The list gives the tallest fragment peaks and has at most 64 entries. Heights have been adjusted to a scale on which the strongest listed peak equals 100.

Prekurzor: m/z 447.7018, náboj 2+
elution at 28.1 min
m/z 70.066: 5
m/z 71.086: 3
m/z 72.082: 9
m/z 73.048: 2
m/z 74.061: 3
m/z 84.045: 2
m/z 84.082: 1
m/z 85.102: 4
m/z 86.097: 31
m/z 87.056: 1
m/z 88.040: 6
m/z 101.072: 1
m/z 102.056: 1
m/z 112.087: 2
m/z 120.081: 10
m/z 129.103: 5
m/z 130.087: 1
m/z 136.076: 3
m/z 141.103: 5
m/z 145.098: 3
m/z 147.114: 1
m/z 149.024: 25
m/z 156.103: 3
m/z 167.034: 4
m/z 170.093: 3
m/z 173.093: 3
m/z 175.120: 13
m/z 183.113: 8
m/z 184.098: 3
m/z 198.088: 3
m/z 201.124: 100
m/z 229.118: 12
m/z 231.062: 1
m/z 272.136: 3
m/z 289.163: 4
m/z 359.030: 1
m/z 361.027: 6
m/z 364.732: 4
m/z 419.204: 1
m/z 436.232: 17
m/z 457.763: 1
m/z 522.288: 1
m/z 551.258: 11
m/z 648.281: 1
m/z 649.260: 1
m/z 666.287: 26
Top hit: DLDDFNR
P(correct): 99%
Elemental formula: C37H55N11O15 | Calculated monoisotopic mass: 893.3879 Da | Precursor mass error: +1.3 ppm | Share of listed intensity explained: 68% | Bond coverage: 5 of 6 | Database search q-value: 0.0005 | Order not shown by the fragments: D1-L2
What each peak is: 86.097 imm. L/I, 87.056 imm. N, 88.040 a1, 112.087 imm. R-NH3, 120.081 imm. F, 175.120 y1, 201.124 a2, 229.118 b2, 231.062 int(DD), 272.136 y2-NH3, 289.163 y2, 419.204 y3-NH3, 436.232 y3, 551.258 y4, 648.281 y5-H2O, 649.260 y5-NH3, 666.287 y5

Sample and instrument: This sample is of Homo sapiens origin. Enzyme: trypsin. Fragmentation was carried out by HCD, with Q Exactive HF as the instrument.